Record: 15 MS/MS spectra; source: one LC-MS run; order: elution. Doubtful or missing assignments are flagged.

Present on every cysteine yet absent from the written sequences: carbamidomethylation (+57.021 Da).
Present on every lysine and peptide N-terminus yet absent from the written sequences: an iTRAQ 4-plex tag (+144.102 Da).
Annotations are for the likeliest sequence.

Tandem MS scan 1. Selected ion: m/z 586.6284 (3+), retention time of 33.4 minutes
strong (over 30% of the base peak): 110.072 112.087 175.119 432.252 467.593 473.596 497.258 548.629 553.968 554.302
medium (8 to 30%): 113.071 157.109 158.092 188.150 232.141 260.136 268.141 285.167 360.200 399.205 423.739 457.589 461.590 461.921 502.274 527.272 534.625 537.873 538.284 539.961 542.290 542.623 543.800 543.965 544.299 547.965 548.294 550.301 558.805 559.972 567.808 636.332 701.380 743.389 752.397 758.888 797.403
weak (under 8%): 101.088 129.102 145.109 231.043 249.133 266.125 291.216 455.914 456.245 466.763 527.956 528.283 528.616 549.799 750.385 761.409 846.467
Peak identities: H immonium 110.07, R-NH3 immonium 112.09, tag ion 145.11, y1-H2O 157.11, y1-NH3 158.09, y1 175.12, y2 232.14, y4 2+ 249.13, b1 260.14, y3 360.20, b6-H3PO4 2+ 399.21, y7-NH3 2+ 423.74, y7 2+ 432.25, y8-H3PO4 2+ 466.76, y4 497.26, b3-NH3 527.27, b3 544.30, parent-H3PO4 3+ 553.97, parent-H3PO4 3+ iso1 554.30, y10-H3PO4 2+ 558.81, y5-NH3 636.33, b12-H3PO4 2+ 743.39, b6-H3PO4 797.40, y7-NH3 846.47
Interpretation: DQRPSS(+79.97)PIRHQGR (confident, 98%)

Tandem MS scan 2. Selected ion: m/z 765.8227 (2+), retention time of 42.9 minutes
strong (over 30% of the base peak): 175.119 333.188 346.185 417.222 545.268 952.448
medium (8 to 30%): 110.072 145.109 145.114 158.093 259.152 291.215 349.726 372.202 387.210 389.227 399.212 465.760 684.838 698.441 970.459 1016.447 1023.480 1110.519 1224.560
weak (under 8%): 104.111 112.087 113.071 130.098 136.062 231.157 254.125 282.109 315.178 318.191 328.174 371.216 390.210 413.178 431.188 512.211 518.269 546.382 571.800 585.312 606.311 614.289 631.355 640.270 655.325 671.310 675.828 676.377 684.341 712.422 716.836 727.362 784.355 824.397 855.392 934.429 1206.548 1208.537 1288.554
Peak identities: R-NH3 immonium 112.09, tag ion 145.11, y1-NH3 158.09, y1 175.12, a1 231.16, b1 259.15, y3-H2O 315.18, a2 318.19, b2-H2O 328.17, y3 333.19, b2 346.19, a3 389.23, b3-H2O 399.21, b3 417.22, y4-NH3 431.19, y5 545.27, b5 585.31, y6-H3PO4 614.29, parent-H3PO4 2+ 716.84, y10-H3PO4 1016.45
Interpretation: NSAPASM(+15.99)S(+79.97)PDGTR (fairly confident, 95%)

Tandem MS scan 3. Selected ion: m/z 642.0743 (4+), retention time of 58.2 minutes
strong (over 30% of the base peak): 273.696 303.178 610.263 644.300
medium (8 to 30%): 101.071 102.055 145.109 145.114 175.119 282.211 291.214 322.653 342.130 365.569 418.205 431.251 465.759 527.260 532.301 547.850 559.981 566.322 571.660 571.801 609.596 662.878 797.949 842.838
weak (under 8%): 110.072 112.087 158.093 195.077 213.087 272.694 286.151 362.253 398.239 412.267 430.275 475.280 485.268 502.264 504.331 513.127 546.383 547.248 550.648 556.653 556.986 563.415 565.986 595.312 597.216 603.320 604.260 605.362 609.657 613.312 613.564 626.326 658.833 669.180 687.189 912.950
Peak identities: Q immonium 101.07, E immonium 102.06, R-NH3 immonium 112.09, tag ion 145.11, y1-NH3 158.09, y1 175.12, y2-NH3 286.15, y2 303.18, y5 2+ 322.65, internal PED 342.13, b3-H2O 412.27, y3 418.21, b3 430.28, y4 547.25, y5 644.30, b13-H3PO4 2+ 797.95
Interpretation: LATPVRKS(+79.97)NEGGNTQPEDQR (tentative, 55%) or LAT(+79.97)PVRKSNEGGNTQPEDQR (doubtful, 15%) or LATPVRKSNEGGNT(+79.97)QPEDQR (doubtful, 15%)
The site of the modification is ambiguous.

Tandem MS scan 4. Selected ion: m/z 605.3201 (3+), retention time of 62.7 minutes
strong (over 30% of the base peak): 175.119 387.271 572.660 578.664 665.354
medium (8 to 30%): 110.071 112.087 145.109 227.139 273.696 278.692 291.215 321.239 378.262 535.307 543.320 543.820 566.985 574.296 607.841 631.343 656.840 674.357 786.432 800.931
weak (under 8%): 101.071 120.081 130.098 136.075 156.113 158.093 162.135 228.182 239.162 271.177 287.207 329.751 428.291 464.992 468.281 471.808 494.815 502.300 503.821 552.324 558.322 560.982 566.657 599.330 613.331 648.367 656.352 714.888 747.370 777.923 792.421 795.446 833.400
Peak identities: Q immonium 101.07, R-NH3 immonium 112.09, tag ion 145.11, y1-NH3 158.09, y1 175.12, y2-NH3 271.18, b2-NH3 2+ 278.69, b2 2+ 287.21, b4-H3PO4 2+ 378.26, y3 387.27, y4 502.30, b7-H3PO4 2+ 543.32, b7-H3PO4 2+ iso1 543.82, parent-H3PO4 3+ 572.66, b8-H3PO4 2+ 607.84, y5-H2O 613.33, y5 631.34, b9-H3PO4 2+ 665.35, b10-H3PO4 2+ 714.89, y7 833.40
Interpretation: KRLS(+79.97)QSDEDVIR (confident, 98%)

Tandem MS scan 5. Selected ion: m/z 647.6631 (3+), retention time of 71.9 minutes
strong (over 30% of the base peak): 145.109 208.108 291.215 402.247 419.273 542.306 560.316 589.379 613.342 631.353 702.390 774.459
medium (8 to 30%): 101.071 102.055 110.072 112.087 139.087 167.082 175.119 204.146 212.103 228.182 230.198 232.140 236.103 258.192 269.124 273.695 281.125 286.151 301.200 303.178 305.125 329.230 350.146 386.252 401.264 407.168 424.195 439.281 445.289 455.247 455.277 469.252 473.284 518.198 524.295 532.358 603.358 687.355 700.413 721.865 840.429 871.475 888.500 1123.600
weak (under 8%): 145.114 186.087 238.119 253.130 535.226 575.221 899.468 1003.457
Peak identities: Q immonium 101.07, tag ion 145.11, internal GQ 186.09, internal PN 212.10, a1 230.20, b1 258.19, internal PNG 269.12, y1 291.22, b2 329.23, b3 386.25, y2-H2O 401.26, y2-NH3 402.25, y2 419.27, a4 445.29, b4-H2O 455.28, b4 473.28, y3 532.36, b5-H2O 542.31, b5 560.32, y4 589.38, a6 603.36, b6-H2O 613.34, b6 631.35, y5-NH3 700.41, b7 702.39, y6 774.46, y7-NH3 871.48, y7 888.50
Interpretation: LAGSSAASS(+79.97)PNGQGLQK (fairly confident, 85%) or LAGSSAAS(+79.97)SPNGQGLQK (doubtful, 10%)
The site of the modification is ambiguous.

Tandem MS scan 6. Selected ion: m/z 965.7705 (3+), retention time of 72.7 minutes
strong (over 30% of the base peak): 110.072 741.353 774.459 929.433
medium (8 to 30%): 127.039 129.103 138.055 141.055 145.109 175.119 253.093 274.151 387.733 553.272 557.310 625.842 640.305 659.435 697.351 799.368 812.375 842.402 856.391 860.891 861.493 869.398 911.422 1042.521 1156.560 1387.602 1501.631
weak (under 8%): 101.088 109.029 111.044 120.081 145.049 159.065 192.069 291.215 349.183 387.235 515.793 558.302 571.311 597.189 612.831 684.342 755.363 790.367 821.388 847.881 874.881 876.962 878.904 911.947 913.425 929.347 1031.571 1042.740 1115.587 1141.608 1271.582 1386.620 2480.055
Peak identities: H immonium 110.07, F immonium 120.08, tag ion 145.11, y1 175.12, internal HD 253.09, b1 274.15, y3 349.18, b2 387.24, b4 2+ 387.73, y5 553.27, y6 640.31, b3 659.44, y7 741.35, b4 774.46, b12-H3PO4 2+ 821.39, y8 842.40, b5 861.49, y16-H2O 2+ 874.88, y9-H2O 911.42, y9 929.43, b7-H3PO4 1031.57, y10 1042.52, y11 1156.56, y12 1271.58, y13 1386.62, y14 1501.63
Interpretation: EIKDSTS(+79.97)QHDDDNISTTSGFSSR (leaning, 65%) or EIKDST(+79.97)SQHDDDNISTTSGFSSR (doubtful, 30%)
The site of the modification is ambiguous.

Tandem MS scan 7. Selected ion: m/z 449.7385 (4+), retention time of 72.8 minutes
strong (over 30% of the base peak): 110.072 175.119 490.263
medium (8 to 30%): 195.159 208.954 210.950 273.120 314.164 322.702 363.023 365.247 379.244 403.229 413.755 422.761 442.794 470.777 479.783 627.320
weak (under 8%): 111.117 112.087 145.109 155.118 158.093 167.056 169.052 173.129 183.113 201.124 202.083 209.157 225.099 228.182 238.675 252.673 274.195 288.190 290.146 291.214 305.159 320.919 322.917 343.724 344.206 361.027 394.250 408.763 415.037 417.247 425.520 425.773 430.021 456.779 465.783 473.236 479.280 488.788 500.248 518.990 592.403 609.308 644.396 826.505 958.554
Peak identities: H immonium 110.07, R-NH3 immonium 112.09, tag ion 145.11, y1-NH3 158.09, internal LS-CO 173.13, y1 175.12, internal LS-H2O 183.11, internal LS 201.12, internal SN 202.08, b1 2+ 209.16, internal HS 225.10, b2 2+ 252.67, y2-NH3 273.12, b3 2+ 288.19, y2 290.15, y5-H2O 2+ 305.16, y5 2+ 314.16, b4-H3PO4 2+ 322.70, b5-H3PO4 2+ 379.24, y3 403.23, b6-H3PO4 2+ 422.76, y4-NH3 473.24, b7-H3PO4 2+ 479.78, y4 490.26, y5-H2O 609.31, y5 627.32, b4-H3PO4 644.40, b7-H3PO4 958.55
Interpretation: KSAS(+79.97)LSNLHSLDR (fairly confident, 95%)

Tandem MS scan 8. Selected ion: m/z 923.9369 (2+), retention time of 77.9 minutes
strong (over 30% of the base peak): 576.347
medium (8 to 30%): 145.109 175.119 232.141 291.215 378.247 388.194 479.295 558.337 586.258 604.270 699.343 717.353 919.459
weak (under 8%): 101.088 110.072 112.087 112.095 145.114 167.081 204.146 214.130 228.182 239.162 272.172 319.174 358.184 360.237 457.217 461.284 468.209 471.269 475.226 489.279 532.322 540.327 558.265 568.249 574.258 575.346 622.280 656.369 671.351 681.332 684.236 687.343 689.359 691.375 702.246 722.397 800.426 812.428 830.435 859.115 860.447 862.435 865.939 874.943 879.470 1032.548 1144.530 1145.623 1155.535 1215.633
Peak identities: tag ion 145.11, a1 204.15, b1 232.14, y1 291.22, b2 319.17, y2-H2O 360.24, y2 378.25, b3-H3PO4 388.19, y3-H2O 461.28, b4-H3PO4 475.23, y3 479.30, y4-H2O 558.34, y4 576.35, b5-H3PO4 604.27, b5-H2O 684.24, y5 691.38, b5 702.25, b6-H3PO4 717.35, b7-H3PO4 830.44, y7 862.44, parent-H3PO4 2+ 874.94, y8 919.46, y9 1032.55, y10 1145.62
Interpretation: SSS(+79.97)SEILGGNDPTSK (fairly confident, 85%) or SSSS(+79.97)EILGGNDPTSK (doubtful, 10%)
The site of the modification is ambiguous.

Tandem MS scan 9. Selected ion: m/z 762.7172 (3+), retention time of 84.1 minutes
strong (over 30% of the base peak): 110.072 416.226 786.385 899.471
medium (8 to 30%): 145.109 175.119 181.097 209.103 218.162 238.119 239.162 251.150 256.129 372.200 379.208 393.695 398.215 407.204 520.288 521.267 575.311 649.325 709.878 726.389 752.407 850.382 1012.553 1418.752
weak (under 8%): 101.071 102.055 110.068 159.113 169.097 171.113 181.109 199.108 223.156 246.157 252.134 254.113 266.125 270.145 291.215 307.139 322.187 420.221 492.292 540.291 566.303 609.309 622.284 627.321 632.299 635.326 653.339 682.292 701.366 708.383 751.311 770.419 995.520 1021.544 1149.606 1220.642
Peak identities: Q immonium 101.07, H immonium 110.07, tag ion 145.11, internal PA 169.10, internal PT-CO 171.11, y1 175.12, internal PT-H2O 181.10, internal AH-CO 181.11, internal PT 199.11, internal AH 209.10, a1 218.16, internal HL-CO 223.16, internal PAS-H2O 238.12, b1 246.16, internal HL 251.15, y5-H2O 2+ 252.13, internal PAS 256.13, internal HQ 266.13, internal PTA 270.15, internal AHL 322.19, internal IHQ 379.21, y7 2+ 393.70, internal PTAH 407.20, b3-H3PO4 416.23, y4 420.22, internal LIHQ 492.29, internal PTAHL 520.29, y5 521.27, y10-H2O 2+ 566.30, y10 2+ 575.31, y6-NH3 632.30, y6 649.33, b5 682.29, y13-NH3 2+ 701.37, y13 2+ 709.88, b6-H2O 751.31, b7-H3PO4 770.42, y7 786.39, b7-H2O 850.38, y8 899.47, y9-NH3 995.52, y9 1012.55, y10 1149.61, y11 1220.64, y13 1418.75
Interpretation: TTS(+79.97)PASVPTAHLIHQTTGSR (fairly confident, 85%) or TT(+79.97)SPASVPTAHLIHQTTGSR (doubtful, 10%)
The site of the modification is ambiguous.

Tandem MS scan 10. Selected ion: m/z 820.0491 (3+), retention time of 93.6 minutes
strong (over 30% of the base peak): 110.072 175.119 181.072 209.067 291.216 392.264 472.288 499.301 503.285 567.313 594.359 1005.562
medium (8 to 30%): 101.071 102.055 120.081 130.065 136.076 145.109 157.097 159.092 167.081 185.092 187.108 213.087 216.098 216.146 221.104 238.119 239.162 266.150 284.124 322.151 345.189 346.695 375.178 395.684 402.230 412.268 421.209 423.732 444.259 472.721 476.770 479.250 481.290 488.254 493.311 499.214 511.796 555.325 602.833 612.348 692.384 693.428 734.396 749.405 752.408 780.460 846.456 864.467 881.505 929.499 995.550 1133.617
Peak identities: Q immonium 101.07, E immonium 102.06, H immonium 110.07, tag ion 145.11, W immonium 159.09, y1 175.12, y6-H3PO4 2+ 346.70, y6 2+ 395.68, y8-H3PO4 2+ 423.73, y4 472.29, y8 2+ 472.72, b6 2+ 503.29, y5-H3PO4 555.33, b7 2+ 567.31, b8 2+ 602.83, y6-H3PO4 692.38, y7-H3PO4 749.41, y8-H3PO4 846.46, b6 1005.56, b7 1133.62
Interpretation: KLSSWDQAET(+79.97)PGHT(+79.97)PSLR (confident, 99%)

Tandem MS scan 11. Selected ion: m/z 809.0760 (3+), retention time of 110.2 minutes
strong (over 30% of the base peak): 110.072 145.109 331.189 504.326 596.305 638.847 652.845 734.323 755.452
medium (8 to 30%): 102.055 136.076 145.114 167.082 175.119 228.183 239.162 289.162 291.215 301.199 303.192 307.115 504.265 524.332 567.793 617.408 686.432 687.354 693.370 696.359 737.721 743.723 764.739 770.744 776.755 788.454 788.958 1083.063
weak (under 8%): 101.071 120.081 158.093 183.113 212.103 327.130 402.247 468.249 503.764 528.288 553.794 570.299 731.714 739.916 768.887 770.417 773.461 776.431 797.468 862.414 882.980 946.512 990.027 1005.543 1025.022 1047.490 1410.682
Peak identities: Q immonium 101.07, Y immonium 136.08, tag ion 145.11, a1 303.19, b1 331.19, b6 2+ 503.76, y3 504.33, b7 2+ 567.79, b8 2+ 596.31, y4 617.41, b9 2+ 652.85, y5-H3PO4 686.43, b10-H2O 2+ 687.35, b10 2+ 696.36, b5 734.32, b11-H2O 2+ 768.89, y6-H3PO4 773.46, y12-H3PO4 2+ 797.47
Interpretation: WSSNDKQGLSYSS(+79.97)LKNV (tentative, 55%) or WSSNDKQGLS(+79.97)YSSLKNV (doubtful, 25%) or WSSNDKQGLSYS(+79.97)SLKNV (doubtful, 20%)
The site of the modification is ambiguous.

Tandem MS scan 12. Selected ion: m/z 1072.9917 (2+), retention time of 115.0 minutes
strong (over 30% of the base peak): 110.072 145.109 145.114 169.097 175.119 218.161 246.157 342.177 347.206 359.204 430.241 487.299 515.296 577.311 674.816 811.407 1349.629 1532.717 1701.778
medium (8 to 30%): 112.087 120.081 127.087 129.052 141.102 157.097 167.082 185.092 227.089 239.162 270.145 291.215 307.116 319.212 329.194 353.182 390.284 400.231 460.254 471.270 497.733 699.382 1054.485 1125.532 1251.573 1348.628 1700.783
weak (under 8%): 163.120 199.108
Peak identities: R-NH3 immonium 112.09, F immonium 120.08, internal PA-CO 141.10, tag ion 145.11, internal PS-CO 157.10, internal PS-H2O 167.08, internal PA 169.10, y1 175.12, internal PS 185.09, internal TP 199.11, a1 218.16, b1 246.16, internal TPA 270.15, a2 319.21, b2-H2O 329.19, y3-NH3 342.18, b2 347.21, internal PAPS 353.18, y3 359.20, y4 430.24, a4 487.30, b4 515.30, y5 577.31, y13-H3PO4 2+ 674.82, b6 699.38, y7 811.41, y9 1054.49, y10 1125.53, y12-H3PO4 1251.57, y13-H3PO4 1348.63, y15-H3PO4 1532.72, y17-H3PO4 1700.78
Interpretation: TTPAPSPGS(+79.97)ANESFFAPSR (fairly confident, 95%)

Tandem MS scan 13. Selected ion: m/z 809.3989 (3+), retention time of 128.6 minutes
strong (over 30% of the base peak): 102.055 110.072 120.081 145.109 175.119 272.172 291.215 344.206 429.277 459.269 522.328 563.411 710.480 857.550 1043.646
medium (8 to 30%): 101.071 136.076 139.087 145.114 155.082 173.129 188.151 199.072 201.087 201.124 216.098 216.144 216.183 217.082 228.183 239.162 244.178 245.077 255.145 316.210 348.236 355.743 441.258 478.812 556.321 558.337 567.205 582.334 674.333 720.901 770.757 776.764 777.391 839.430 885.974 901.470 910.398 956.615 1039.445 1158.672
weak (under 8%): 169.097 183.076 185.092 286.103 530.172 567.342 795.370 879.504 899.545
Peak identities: Q immonium 101.07, E immonium 102.06, F immonium 120.08, tag ion 145.11, a1 188.15, internal SE-H2O 199.07, b1 216.14, internal SE 217.08, internal ED 245.08, y1 291.22, a2 316.21, b2 344.21, y3 2+ 355.74, y4 2+ 429.28, b3 441.26, y5 2+ 478.81, y6 2+ 522.33, y2 563.41, internal FFK 567.34, y3 710.48, y4 857.55, y5 956.62, y6 1043.65, y7 1158.67
Interpretation: AQPS(+79.97)SSEDELDSVFFKK (tentative, 45%) or AQPSS(+79.97)SEDELDSVFFKK (tentative, 40%) or AQPSSS(+79.97)EDELDSVFFKK (doubtful, 10%)
The site of the modification is ambiguous.

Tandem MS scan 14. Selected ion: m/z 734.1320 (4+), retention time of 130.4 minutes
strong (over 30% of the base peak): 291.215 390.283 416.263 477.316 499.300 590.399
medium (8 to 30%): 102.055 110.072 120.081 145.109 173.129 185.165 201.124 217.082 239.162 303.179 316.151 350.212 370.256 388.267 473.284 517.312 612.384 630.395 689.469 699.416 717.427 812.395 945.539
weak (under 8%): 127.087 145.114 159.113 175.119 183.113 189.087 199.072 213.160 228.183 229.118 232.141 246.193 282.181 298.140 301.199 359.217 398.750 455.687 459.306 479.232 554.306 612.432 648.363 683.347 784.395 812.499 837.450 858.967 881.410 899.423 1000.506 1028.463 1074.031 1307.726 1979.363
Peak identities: E immonium 102.06, tag ion 145.11, internal LS-CO 173.13, internal LS-H2O 183.11, internal VI-CO 185.17, internal LS 201.12, internal VI 213.16, internal LD 229.12, b1 232.14, y3 2+ 239.16, y1 291.22, internal SLD-H2O 298.14, b2 303.18, internal SLD 316.15, internal PK 370.26, a3 388.27, y2 390.28, b3 416.26, y3-H2O 459.31, y3 477.32, b4-H2O 499.30, b4 517.31, y4 590.40, b5-H2O 612.38, b5 630.40, y5 689.47, b6-H2O 699.42, b6 717.43, b7-H2O 812.50, b14-NH3 2+ 837.45, y13-H3PO4 2+ 858.97, b8 945.54, b18-H3PO4 2+ 1074.03
Interpretation: SALTLSLDSSPKSDEES(+79.97)EVISVK (doubtful, 35%) or SALTLSLDSSPKS(+79.97)DEESEVISVK (doubtful, 30%) or SALTLSLDSS(+79.97)PKSDEESEVISVK (doubtful, 25%)
The site of the modification is ambiguous.

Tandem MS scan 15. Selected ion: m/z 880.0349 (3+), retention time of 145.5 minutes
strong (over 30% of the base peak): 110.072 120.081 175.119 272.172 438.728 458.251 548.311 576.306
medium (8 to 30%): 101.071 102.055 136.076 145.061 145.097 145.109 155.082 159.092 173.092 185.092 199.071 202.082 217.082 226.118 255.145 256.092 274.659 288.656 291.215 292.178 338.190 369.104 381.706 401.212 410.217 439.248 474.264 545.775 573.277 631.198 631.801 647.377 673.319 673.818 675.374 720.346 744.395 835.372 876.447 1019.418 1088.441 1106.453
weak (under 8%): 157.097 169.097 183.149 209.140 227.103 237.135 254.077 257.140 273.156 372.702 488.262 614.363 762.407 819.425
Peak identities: H immonium 110.07, F immonium 120.08, internal SG 145.06, internal TA-CO 145.10, tag ion 145.11, internal TA-H2O 155.08, internal GV 157.10, W immonium 159.09, internal TA 173.09, y1 175.12, internal DT-H2O 199.07, internal SGG 202.08, internal HV-CO 209.14, internal DT 217.08, internal HV 237.14, y2-NH3 255.15, y2 272.17, b3 2+ 288.66, b1 292.18, b4 2+ 338.19, b5-H2O 2+ 372.70, b5 2+ 381.71, b6-H2O 2+ 401.21, b6 2+ 410.22, b7 2+ 438.73, b2 439.25, y3 458.25, b8 2+ 488.26, b9 2+ 545.78, a3 548.31, y4 573.28, b3 576.31, b11 2+ 631.80, a4 647.38, b12-H2O 2+ 673.32, b12-H2O 2+ iso1 673.82, b4 675.37, y5 720.35, b5-H2O 744.40, b5 762.41, b6 819.43, y6 835.37, b7 876.45, y8-H3PO4 1019.42, y9-H3PO4 1106.45
Interpretation: FFHVSGGVDGDTASS(+79.97)DDFDWPR (leaning, 65%) or FFHVSGGVDGDTAS(+79.97)SDDFDWPR (doubtful, 20%) or FFHVSGGVDGDT(+79.97)ASSDDFDWPR (doubtful, 10%)
The site of the modification is ambiguous.

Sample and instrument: Taxon: Mus musculus. Digestion of the proteins employed trypsin. Source instrument: Q Exactive.